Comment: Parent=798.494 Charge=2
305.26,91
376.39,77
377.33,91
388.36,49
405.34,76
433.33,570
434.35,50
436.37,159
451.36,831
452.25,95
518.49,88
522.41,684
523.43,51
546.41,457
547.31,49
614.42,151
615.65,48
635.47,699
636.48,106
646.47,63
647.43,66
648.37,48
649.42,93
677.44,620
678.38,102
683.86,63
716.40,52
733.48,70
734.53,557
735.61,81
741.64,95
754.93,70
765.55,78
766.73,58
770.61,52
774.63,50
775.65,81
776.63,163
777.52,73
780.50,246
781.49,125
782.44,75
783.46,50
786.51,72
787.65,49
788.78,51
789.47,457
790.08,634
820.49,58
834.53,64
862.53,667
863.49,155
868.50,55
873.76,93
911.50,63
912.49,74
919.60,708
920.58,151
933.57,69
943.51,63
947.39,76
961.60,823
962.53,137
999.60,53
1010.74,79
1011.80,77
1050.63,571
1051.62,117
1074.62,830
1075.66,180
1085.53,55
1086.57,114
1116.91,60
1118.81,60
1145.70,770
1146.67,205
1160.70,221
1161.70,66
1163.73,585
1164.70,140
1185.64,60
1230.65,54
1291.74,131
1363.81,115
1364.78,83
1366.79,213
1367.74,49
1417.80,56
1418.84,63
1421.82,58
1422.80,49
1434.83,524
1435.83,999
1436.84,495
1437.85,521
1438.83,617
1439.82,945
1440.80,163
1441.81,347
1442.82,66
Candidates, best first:
- (tmtpro)-QLMGQVLAK(tmtpro), probability 99%
Formula: C59[13C]14H128N14[15N]4O18S | Monoisotopic mass: 1594.9726 Da | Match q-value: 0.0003 | Protein: Myb-binding protein 1A (MYBBP1A, Q9BQG0) | Neutral mass: 1594.973 Da | Order taken from the database: G4-Q5
Peak assignments:
405.34: a1
433.33: b1
451.36: y1
452.25: y1 iso1
518.49: a2
522.41: y2
523.43: y2 iso1
546.41: b2
547.31: b2 iso1
635.47: y3
636.48: y3 iso1
649.42: a3
677.44: b3
678.38: b3 iso1
716.40: b4-H2O
734.53: y4
735.61: y4 iso1
789.47: p-H2O++
834.53: a5
862.53: y5 or b5
919.60: y6
920.58: y6 iso1
933.57: a6
943.51: b6-H2O
961.60: b6
962.53: b6 iso1
1050.63: y7
1051.62: y7 iso1
1074.62: b7
1075.66: b7 iso1
1145.70: b8
1146.67: b8 iso1
1163.73: y8
1164.70: y8 iso1

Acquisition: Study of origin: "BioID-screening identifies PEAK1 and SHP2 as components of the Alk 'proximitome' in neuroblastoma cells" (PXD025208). Biological source: Homo sapiens. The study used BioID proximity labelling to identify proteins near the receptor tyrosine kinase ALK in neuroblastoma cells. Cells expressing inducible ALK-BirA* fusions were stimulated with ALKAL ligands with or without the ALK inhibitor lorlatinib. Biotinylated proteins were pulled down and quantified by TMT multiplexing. The proteins were cleaved with trypsin. Fragmentation was carried out by CID, with Orbitrap Fusion Lumos as the instrument. The fragment scans are low resolution (about ±0.5 m/z).